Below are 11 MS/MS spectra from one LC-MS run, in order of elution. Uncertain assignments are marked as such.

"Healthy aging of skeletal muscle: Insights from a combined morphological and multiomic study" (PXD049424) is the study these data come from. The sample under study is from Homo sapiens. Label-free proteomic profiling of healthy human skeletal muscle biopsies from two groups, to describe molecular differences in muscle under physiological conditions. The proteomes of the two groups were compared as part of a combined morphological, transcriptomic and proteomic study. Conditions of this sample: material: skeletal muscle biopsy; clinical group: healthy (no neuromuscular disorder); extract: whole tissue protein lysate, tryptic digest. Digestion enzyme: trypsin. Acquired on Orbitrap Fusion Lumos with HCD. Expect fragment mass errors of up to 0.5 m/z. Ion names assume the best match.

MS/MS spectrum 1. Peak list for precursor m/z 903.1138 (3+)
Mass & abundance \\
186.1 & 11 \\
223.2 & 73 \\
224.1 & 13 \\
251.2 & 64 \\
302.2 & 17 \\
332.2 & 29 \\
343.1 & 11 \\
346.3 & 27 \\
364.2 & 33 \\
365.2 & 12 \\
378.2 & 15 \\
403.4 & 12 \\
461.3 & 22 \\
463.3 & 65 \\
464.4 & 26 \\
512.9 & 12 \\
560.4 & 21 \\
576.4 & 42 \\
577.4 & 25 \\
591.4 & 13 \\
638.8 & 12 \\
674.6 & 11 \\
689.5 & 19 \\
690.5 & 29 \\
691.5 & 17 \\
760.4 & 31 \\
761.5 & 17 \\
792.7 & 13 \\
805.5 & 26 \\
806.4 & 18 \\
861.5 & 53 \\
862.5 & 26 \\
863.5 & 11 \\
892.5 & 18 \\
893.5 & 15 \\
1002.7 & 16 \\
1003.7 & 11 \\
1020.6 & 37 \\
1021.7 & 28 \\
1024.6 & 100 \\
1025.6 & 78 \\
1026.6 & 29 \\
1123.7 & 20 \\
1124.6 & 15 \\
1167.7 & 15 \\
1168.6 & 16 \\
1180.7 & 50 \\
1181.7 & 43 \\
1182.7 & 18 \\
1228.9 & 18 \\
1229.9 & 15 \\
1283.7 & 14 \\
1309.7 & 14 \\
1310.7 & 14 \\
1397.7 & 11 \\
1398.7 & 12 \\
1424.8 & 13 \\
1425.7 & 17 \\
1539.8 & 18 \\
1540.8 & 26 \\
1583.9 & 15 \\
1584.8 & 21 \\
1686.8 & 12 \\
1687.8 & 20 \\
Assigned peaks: 332.2 = y3 | 461.3 = y4 | 560.4 = y5 | 689.5 = y6 | 760.4 = y7 | 861.5 = y8 | 1024.6 = y9 | 512.9 = y9^2+ | 1180.7 = y11 | 1309.7 = y12 | 1424.8 = y13 | 1539.8 = y14 | 1686.8 = y15 | 1228.9 = y22^2+ | 251.2 = b2 | 364.2 = b3 | 463.3 = b4 | 576.4 = b5 | 805.5 = b7 | 403.4 = b7^2+ | 892.5 = b8 | 1020.6 = b9 | 1167.7 = b10 | 1397.7 = b12 | 1583.9 = b14 | 792.7 = b14^2+ | 1002.7 = b9-H2O | 223.2 = a2 | 690.5 = b6 or b12-H2O^2+ | 1123.7 = y10 or b20^2+ | 365.2 = b3 isotope | 464.4 = b4 isotope | 761.5 = y7 isotope | 862.5 = y8 isotope | 1003.7 = b9-H2O isotope | 1021.7 = b9 isotope | 1025.6 = y9 isotope | 1181.7 = y11 isotope | 1310.7 = y12 isotope | 1398.7 = b12 isotope
Assignment: HILVINDSQFDDEGVYTAEVEGKK selected as M+1, 85%; alternatively other, 15%
Explained intensity: 74% | Protein's organism: Homo sapiens | Precursor neutral mass: 2706.320 Da (M+1 peak) | Residues the ladder does not order: H1-I2, N6-D7, G22-K24

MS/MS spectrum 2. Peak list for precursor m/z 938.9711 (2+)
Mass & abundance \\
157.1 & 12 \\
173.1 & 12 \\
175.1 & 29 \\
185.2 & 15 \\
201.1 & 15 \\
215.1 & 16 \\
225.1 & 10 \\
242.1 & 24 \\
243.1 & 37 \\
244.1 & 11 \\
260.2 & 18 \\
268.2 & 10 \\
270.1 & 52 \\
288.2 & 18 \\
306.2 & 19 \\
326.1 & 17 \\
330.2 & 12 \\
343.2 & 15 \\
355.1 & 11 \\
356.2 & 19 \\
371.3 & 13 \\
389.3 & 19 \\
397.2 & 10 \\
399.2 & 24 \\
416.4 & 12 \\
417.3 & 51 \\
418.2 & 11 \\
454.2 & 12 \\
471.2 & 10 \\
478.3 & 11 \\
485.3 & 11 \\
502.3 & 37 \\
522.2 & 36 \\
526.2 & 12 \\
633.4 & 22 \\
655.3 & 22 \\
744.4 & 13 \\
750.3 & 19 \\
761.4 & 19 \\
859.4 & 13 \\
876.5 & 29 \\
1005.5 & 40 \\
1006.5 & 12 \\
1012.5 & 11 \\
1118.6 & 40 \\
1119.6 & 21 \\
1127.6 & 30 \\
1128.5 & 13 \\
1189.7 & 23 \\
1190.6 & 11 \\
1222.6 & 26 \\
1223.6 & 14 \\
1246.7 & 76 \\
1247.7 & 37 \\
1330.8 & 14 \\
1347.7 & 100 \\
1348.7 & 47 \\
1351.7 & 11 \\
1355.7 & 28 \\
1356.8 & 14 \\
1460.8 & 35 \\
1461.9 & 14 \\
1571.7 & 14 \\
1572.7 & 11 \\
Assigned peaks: 502.3 = y4 | 633.4 = y5 | 761.4 = y6 | 876.5 = y7 | 1005.5 = y8 | 1118.6 = y9 | 1189.7 = y10 | 1246.7 = y11 | 1347.7 = y12 | 1460.8 = y13 | 175.1 = b2 | 288.2 = b3 | 417.3 = b4 | 371.3 = y3-NH3 | 485.3 = y4-NH3 | 744.4 = y6-NH3 | 859.4 = y7-NH3 | 157.1 = b2-H2O | 399.2 = b4-H2O | 389.3 = a4 | 260.2 = a3 or y2 | 418.2 = b4 isotope | 1006.5 = y8 isotope | 1119.6 = y9 isotope | 1190.6 = y10 isotope | 1247.7 = y11 isotope | 1348.7 = y12 isotope | 1461.9 = y13 isotope
Assignment: SSIQ[+0.9840]ITGALEDQMNQLK, 98%
Explained intensity: 56% | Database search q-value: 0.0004 | Protein's organism: Homo sapiens | Precursor neutral mass: 1875.928 Da | Residues the ladder does not order: N14-K17

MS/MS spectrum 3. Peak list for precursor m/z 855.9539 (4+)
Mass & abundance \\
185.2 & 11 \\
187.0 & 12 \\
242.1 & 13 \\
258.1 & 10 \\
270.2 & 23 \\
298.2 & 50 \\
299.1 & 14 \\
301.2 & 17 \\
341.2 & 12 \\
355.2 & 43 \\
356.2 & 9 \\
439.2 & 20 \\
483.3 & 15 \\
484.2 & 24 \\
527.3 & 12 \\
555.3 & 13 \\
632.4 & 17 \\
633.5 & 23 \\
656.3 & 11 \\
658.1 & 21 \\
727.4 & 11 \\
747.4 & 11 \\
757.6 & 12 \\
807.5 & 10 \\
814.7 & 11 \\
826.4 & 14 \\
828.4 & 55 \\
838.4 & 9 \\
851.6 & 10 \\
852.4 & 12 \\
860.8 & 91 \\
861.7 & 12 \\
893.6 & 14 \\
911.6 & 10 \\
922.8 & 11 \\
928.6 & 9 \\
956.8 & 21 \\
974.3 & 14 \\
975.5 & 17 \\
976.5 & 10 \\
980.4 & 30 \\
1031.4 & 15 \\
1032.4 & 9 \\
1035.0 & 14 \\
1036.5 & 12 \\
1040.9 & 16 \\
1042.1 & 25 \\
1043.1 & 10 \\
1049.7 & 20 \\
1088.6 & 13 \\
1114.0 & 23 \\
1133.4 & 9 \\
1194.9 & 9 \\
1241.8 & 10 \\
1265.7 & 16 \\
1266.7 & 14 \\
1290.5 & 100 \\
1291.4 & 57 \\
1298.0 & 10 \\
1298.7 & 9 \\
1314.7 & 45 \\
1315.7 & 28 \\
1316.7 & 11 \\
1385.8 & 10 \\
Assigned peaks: 632.4 = y5 | 747.4 = y6 | 975.5 = y8 | 1088.6 = y9 | 1314.7 = y11 | 658.1 = y11^2+ | 1385.8 = y12 | 1241.8 = y22^2+ | 828.4 = y22^3+ | 1290.5 = y23^2+ | 860.8 = y23^3+ | 922.8 = y25^3+ | 185.2 = b2 | 298.2 = b3 | 355.2 = b4 | 484.2 = b5 | 555.3 = b6 | 656.3 = b7 | 270.2 = a3 | 911.6 = a10 | 527.3 = a6 or y4-H2O | 851.6 = p-H2O^4+ | 356.2 = b4 isotope | 976.5 = y8 isotope | 1315.7 = y11 isotope
Assignment: [+27.9949]-VGLGEATSVPGTVKPEDKLEAPELDLDSELRK, 90%
Explained intensity: 52% | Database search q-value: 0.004 | Protein's organism: Homo sapiens | Precursor neutral mass: 3419.786 Da | Residues the ladder does not order: V1-G2, S8-V9, G11-E20, P22-E23, D25-L26, S28-K32

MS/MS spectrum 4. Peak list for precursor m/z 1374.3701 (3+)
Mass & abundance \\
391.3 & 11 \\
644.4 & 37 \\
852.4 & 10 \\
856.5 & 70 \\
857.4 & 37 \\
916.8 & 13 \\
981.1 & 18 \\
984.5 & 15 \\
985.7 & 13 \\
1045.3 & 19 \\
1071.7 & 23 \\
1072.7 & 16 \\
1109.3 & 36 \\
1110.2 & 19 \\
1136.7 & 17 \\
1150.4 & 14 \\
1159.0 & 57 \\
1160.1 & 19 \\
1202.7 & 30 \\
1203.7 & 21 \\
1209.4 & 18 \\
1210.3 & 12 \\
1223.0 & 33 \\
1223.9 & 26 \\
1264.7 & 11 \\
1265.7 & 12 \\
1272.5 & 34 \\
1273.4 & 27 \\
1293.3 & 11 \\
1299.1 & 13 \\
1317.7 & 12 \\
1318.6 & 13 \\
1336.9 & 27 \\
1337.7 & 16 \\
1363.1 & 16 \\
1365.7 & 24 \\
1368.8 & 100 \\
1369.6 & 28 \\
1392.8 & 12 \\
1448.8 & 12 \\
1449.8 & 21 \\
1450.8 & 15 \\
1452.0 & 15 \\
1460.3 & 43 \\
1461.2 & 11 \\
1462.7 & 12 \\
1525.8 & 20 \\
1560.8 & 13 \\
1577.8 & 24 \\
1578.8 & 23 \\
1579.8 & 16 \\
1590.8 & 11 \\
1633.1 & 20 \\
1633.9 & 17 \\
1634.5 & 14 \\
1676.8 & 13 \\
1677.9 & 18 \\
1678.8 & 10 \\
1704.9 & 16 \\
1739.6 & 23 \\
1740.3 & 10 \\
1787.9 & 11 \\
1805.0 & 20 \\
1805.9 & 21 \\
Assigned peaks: 644.4 = y6 | 856.5 = y8 | 984.5 = y9 | 1071.7 = y10 | 1202.7 = y11 | 1317.7 = y12 | 1448.8 = y13 | 1577.8 = y14 | 1676.8 = y15 | 1805.0 = y16 | 1365.7 = y24^2+ | 1462.7 = b12 | 1590.8 = b13 | 852.4 = b14^2+ | 981.1 = b16^2+ | 1109.3 = b18^2+ | 1159.0 = b19^2+ | 1223.0 = b20^2+ | 1272.5 = b21^2+ | 1460.3 = b24^2+ | 1525.8 = b25^2+ | 1739.6 = b29^2+ | 1787.9 = y16-NH3 | 1136.7 = y20-H2O^2+ | 857.4 = y8 isotope | 1072.7 = y10 isotope | 1203.7 = y11 isotope | 1578.8 = y14 isotope | 1805.9 = y16 isotope
Assignment: KVHEEEIRELQAQLQEQ[+0.9840]QVQVEMDMSKPDLTAALR, 30%; alternatively KVHEEEIRELQAQLQEQQ[+0.9840]VQVEMDMSKPDLTAALR, 20%; alternatively KVHEEEIRELQAQLQ[+0.9840]EQQVQVEMDMSKPDLTAALR, 20%; alternatively KVHEEEIRELQAQLQEQQVQ[+0.9840]VEMDMSKPDLTAALR, 10%; alternatively other, 20%
The site of the modification is ambiguous.
Precursor neutral mass: 4120.088 Da

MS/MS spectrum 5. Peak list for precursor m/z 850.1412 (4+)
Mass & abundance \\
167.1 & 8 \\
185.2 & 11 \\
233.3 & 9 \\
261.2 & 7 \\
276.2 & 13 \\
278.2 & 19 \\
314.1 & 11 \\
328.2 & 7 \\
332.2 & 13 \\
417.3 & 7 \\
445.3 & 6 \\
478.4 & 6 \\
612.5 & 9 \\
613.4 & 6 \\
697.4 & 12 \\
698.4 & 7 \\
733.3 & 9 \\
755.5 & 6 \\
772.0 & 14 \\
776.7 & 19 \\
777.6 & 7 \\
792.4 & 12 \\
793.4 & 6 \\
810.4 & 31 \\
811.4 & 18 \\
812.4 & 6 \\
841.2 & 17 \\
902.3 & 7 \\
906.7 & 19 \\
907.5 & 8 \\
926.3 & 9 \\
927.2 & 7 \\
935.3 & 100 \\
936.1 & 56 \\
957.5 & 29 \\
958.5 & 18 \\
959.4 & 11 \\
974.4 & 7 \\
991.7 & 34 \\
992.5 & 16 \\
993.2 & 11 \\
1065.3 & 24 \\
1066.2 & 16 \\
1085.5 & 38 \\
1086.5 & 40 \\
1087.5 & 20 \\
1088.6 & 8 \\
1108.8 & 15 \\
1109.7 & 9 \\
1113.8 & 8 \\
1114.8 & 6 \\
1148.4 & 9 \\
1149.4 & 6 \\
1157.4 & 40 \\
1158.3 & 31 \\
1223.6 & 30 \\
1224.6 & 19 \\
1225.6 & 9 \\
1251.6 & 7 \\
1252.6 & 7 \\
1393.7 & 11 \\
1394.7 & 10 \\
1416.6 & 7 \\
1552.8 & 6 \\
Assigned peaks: none made
Assignment: no confident match
Precursor neutral mass: 3396.536 Da

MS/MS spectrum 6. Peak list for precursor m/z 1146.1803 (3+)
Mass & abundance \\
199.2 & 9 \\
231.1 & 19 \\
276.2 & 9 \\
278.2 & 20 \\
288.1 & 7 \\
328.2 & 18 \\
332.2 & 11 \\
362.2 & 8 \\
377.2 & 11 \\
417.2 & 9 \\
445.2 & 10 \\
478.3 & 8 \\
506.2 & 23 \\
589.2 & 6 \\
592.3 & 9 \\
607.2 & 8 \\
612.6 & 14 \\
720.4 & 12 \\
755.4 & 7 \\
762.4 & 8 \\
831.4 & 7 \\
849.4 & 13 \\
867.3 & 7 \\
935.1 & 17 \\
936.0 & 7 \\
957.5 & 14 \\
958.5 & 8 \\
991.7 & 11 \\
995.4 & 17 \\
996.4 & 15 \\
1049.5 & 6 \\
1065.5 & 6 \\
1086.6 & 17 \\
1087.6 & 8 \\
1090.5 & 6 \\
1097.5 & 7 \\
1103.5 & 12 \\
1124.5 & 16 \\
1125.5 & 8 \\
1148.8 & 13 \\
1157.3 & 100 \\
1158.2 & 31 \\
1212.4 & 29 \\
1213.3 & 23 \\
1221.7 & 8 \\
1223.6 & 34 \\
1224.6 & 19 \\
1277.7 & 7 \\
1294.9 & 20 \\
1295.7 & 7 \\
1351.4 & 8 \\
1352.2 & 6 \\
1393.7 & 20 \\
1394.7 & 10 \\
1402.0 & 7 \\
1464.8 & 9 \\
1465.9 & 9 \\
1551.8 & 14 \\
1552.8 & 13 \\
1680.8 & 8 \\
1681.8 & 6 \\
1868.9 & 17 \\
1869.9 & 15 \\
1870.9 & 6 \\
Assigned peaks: 278.2 = y2 | 592.3 = y5 | 755.4 = y6 | 957.5 = y8 | 1086.6 = y9 | 1223.6 = y10 | 612.6 = y10^2+ | 1393.7 = y12 | 1464.8 = y13 | 1551.8 = y14 | 1680.8 = y15 | 1868.9 = y17 | 991.7 = y18^2+ | 1065.5 = y19^2+ | 1157.3 = y21^2+ | 1294.9 = y23^2+ | 1351.4 = y24^2+ | 1402.0 = y25^2+ | 506.2 = b2 | 849.4 = b5 | 1124.5 = b7 | 831.4 = b5-H2O | 607.2 = a3 | 935.1 = y17^2+ or y25^3+ | 958.5 = y8 isotope | 1087.6 = y9 isotope | 1125.5 = b7 isotope | 1224.6 = y10 isotope | 1394.7 = y12 isotope | 1465.9 = y13 isotope | 1552.8 = y14 isotope | 1681.8 = y15 isotope | 1869.9 = y17 isotope
Assignment: C[+305.0682]PETLFQPSFIGMESAGIHETTYNSIMK, 85%; alternatively other, 15%
Explained intensity: 59% | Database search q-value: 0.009 | Precursor neutral mass: 3435.519 Da | Residues the ladder does not order: C1-P2, F6-Q7, P8-S9, G12-M13, G17-I18, N24-I26, M27-K28

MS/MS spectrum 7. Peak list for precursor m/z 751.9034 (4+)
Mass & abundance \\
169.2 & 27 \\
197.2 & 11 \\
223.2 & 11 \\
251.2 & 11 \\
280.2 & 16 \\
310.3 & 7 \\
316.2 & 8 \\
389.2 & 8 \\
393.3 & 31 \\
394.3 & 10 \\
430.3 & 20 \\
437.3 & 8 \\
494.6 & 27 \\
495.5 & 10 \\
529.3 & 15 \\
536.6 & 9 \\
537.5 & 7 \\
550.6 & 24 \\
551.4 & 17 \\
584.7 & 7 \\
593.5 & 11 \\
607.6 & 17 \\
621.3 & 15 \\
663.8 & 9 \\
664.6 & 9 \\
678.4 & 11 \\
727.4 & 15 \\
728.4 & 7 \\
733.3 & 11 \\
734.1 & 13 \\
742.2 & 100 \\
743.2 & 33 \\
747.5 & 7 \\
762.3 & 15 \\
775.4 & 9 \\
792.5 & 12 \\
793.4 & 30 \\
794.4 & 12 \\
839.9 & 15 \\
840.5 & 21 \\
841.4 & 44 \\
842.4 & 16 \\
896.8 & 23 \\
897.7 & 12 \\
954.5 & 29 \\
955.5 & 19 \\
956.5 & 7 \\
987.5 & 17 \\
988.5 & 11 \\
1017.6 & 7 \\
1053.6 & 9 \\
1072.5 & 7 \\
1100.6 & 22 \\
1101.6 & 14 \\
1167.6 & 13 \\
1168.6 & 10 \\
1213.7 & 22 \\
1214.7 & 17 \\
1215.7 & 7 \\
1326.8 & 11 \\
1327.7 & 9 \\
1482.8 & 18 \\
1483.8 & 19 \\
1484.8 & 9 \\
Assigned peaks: 389.2 = y4 | 727.4 = y8 | 841.4 = y9 | 954.5 = y10 | 1053.6 = y11 | 1167.6 = y12 | 1482.8 = y15 | 742.2 = y15^2+ | 839.9 = y17^2+ | 251.2 = b2 | 437.3 = b4 | 621.3 = b6 | 678.4 = b7 | 775.4 = b8 | 987.5 = b10 | 494.6 = b10^2+ | 1100.6 = b11 | 1213.7 = b12 | 607.6 = b12^2+ | 1326.8 = b13 | 663.8 = b13^2+ | 762.3 = b15^2+ | 223.2 = a2 | 1072.5 = a11 | 896.8 = y18^2+ or b27^3+ | 728.4 = y8 isotope | 842.4 = y9 isotope | 955.5 = y10 isotope | 988.5 = b10 isotope | 1101.6 = b11 isotope | 1168.6 = y12 isotope | 1214.7 = b12 isotope | 1327.7 = b13 isotope | 1483.8 = y15 isotope
Assignment: HIADLAGN[-17.0265]PDLILPVPAFNVINGGSHAGNK, 30%; alternatively other, 70%
Precursor neutral mass: 3003.584 Da

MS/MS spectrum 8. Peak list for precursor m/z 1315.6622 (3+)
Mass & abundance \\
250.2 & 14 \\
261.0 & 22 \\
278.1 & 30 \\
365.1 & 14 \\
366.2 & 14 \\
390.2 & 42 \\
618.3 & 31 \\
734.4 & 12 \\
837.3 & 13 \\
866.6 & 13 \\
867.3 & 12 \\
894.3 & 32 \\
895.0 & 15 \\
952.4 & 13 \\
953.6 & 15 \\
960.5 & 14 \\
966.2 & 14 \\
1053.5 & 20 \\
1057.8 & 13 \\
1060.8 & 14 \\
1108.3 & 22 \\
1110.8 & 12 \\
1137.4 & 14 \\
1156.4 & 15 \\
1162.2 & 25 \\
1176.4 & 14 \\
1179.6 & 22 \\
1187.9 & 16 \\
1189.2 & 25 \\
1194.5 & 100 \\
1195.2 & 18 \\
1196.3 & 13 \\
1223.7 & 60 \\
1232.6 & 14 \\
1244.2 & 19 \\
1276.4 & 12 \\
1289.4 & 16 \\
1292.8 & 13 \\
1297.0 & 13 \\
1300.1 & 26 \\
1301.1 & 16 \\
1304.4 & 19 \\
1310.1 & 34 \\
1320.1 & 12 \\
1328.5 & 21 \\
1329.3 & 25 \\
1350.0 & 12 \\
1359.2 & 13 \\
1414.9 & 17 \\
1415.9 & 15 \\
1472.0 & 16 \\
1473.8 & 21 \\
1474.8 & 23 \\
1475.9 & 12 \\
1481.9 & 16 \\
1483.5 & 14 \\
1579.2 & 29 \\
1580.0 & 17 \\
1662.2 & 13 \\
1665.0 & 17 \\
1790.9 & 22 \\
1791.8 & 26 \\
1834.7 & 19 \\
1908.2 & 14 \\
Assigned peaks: 390.2 = y3 | 618.3 = y5 | 1473.8 = y13 | 894.3 = y16^2+ | 1057.8 = y19^2+ | 1179.6 = y21^2+ | 1300.1 = y23^2+ | 1472.0 = y26^2+ | 1579.2 = y28^2+ | 1053.5 = y28^3+ | 1162.2 = y30^3+ | 1790.9 = y31^2+ | 1194.5 = y31^3+ | 1834.7 = y32^2+ | 1223.7 = y32^3+ | 278.1 = b2 | 365.1 = b3 | 261.0 = b2-NH3 | 1328.5 = b11-H2O | 250.2 = a2 | 1474.8 = y13 isotope
Assignment: NYSPYYNTIDDLKDQ[+0.9840]IVDLTVGNNKTLLDIDNTR, 20%; alternatively NYSPYYNTIDDLKDQIVDLTVGNN[+0.9840]KTLLDIDNTR, 15%; alternatively NYSPYYNTIDDLKDQIVDLTVGN[+0.9840]NKTLLDIDNTR, 15%; alternatively NYSPYYN[+0.9840]TIDDLKDQIVDLTVGNNKTLLDIDNTR, 5%; alternatively other, 45%
The site of the modification is ambiguous.
Precursor neutral mass: 3943.965 Da

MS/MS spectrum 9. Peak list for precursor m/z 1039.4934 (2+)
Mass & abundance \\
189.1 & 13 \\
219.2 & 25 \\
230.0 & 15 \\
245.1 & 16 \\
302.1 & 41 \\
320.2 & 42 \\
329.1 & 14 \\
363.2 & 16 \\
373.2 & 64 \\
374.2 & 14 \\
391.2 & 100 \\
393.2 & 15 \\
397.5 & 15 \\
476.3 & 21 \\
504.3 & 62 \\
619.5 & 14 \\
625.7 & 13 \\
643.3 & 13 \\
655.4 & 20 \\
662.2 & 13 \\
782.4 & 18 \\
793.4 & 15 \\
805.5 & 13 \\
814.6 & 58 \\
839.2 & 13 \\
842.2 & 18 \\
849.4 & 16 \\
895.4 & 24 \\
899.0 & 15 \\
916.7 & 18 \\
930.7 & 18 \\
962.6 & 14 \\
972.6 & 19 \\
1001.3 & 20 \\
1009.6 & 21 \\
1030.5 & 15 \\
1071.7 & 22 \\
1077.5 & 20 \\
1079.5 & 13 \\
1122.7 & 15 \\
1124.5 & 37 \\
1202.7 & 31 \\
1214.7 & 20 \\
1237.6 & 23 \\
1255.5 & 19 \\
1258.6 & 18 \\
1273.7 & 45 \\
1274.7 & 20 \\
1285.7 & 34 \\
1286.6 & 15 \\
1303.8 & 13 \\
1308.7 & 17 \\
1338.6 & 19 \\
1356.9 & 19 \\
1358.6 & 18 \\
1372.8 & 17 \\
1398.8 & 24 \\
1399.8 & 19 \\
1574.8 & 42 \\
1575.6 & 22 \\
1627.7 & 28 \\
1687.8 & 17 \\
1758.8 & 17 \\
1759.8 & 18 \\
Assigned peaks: 219.2 = y2 | 793.4 = y7 | 1358.6 = y12 | 1574.8 = y14 | 1687.8 = y15 | 391.2 = b3 | 504.3 = b4 | 849.4 = b7 | 962.6 = b8 | 1077.5 = b9 | 1214.7 = b10 | 1285.7 = b11 | 643.3 = b11^2+ | 1398.8 = b12 | 1627.7 = b14 | 814.6 = b14^2+ | 302.1 = b2-H2O | 373.2 = b3-H2O | 363.2 = a3 | 476.3 = a4 | 320.2 = y3 or b2 | 1758.8 = b15 or y16 | 1030.5 = p-H2O^2+ | 1286.6 = b11 isotope | 1399.8 = b12 isotope | 1575.6 = y14 isotope
Assignment: [+27.9949]-YKAISEELDHALNDMTSI, 70%; alternatively other, 30%
Precursor neutral mass: 2076.972 Da

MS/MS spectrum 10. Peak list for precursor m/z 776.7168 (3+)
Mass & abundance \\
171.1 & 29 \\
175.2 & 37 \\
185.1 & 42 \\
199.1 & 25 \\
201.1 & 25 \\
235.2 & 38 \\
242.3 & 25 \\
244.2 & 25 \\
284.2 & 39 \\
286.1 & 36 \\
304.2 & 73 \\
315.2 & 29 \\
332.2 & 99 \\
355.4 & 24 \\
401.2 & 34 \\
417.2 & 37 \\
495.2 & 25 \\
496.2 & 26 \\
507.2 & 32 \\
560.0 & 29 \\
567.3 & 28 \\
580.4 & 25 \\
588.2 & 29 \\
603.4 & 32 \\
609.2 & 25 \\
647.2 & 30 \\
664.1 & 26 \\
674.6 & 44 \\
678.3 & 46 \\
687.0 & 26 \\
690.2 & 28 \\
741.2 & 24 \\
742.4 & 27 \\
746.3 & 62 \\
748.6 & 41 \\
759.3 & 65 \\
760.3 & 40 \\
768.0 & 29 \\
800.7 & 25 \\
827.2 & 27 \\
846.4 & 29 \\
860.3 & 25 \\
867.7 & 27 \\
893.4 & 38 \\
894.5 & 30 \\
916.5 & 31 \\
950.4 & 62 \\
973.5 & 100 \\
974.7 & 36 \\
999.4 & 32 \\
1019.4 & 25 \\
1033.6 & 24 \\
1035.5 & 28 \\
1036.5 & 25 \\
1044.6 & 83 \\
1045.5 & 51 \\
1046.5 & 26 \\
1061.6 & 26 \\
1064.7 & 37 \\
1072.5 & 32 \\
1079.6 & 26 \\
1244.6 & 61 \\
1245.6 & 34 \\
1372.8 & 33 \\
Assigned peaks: 284.2 = y2 | 916.5 = y7 | 973.5 = y8 | 1044.6 = y9 | 1244.6 = y11 | 1372.8 = y12 | 687.0 = y12^2+ | 999.4 = y17^2+ | 1072.5 = y18^2+ | 185.1 = b2 | 332.2 = b3 | 495.2 = b4 | 678.3 = b12^2+ | 304.2 = a3 | 974.7 = y8 isotope | 1045.5 = y9 isotope | 1245.6 = y11 isotope
Assignment: [+27.9949]-VGFYVNTFQSIAGLEENFHK, 80%; alternatively other, 20%
Precursor neutral mass: 2327.129 Da

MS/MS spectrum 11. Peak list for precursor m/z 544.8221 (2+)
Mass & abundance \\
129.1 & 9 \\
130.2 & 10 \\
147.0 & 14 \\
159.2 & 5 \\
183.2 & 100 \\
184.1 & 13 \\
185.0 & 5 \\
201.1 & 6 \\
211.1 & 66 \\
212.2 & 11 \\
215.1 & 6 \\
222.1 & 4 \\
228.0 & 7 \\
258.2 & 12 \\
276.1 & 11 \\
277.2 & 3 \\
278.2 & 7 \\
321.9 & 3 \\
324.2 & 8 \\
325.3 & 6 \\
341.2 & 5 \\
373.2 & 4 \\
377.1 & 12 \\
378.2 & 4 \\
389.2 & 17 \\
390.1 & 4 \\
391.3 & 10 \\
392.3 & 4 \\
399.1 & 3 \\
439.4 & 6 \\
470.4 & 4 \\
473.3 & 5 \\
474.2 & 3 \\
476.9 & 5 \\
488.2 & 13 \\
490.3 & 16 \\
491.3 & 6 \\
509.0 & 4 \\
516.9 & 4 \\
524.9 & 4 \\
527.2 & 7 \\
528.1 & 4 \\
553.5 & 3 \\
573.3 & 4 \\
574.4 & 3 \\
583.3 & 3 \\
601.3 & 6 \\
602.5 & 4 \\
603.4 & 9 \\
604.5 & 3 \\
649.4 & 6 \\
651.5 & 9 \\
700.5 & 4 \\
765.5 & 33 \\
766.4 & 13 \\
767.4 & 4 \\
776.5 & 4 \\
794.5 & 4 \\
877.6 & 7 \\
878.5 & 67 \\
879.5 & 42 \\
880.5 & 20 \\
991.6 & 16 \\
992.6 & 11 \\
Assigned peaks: 147.0 = y1 | 276.1 = y2 | 389.2 = y3 | 488.2 = y4 | 651.5 = y5 | 765.5 = y6 | 878.5 = y7 | 991.6 = y8 | 211.1 = b2 | 324.2 = b3 | 601.3 = b5 | 129.1 = y1-H2O | 130.2 = y1-NH3 | 258.2 = y2-H2O | 583.3 = b5-H2O | 183.2 = a2 | 573.3 = a5 | 390.1 = y3 isotope | 766.4 = y6 isotope | 879.5 = y7 isotope | 992.6 = y8 isotope
Assignment: PIINYVIEK, 99%
Explained intensity: 65% | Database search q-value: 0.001 | Protein's organism: Homo sapiens | Precursor neutral mass: 1087.630 Da | Residues the ladder does not order: none